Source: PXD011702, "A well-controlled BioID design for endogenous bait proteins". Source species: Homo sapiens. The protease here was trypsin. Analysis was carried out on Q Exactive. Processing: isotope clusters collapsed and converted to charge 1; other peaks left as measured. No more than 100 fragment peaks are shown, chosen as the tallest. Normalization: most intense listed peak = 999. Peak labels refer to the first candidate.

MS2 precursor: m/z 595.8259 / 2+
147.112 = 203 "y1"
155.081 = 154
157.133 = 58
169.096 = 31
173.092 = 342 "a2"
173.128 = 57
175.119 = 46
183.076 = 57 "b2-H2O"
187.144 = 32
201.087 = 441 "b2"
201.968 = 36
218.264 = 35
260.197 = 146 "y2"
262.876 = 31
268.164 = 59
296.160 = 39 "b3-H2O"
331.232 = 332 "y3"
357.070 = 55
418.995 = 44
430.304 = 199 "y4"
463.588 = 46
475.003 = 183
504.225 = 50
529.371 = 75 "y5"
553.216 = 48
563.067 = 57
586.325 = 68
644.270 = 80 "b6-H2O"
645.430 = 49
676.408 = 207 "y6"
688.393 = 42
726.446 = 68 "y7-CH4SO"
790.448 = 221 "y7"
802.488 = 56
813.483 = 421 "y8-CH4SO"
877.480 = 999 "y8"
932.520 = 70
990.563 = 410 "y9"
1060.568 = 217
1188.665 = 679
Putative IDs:
* EAISNM(ox)VVALK (confidence 99%)
Chemical formula: C51H91N13O17S | Calculated monoisotopic mass: 1189.6377 Da | Precursor mass error: -0.3 ppm | Explained intensity: 66% | Bonds covered: 9 of 10 | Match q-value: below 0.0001 | Measured neutral mass: 1189.637 Da | Cleavage: one end was not made by the enzyme